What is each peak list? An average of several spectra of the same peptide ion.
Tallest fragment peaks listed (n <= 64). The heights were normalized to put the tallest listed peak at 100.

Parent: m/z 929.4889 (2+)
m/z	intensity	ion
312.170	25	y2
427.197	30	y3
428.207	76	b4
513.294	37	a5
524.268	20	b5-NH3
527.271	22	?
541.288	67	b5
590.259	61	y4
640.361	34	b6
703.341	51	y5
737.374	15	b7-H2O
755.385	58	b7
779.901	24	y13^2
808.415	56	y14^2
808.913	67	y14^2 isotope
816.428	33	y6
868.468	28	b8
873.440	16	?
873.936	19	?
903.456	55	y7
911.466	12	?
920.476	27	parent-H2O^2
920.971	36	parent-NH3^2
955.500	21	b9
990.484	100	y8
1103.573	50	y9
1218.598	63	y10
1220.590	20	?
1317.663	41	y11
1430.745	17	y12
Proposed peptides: {"LEGQLVDLSSLLYDHR": 0.99}
Molecular formula: C82H132N22O27 | Calculated monoisotopic mass: 1856.9632 Da | Intensity explained: 92% | Residues whose order the peaks leave open: L1-E2, H15-R16

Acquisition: The sample originates from Zea mays. Fragmentation used: CID.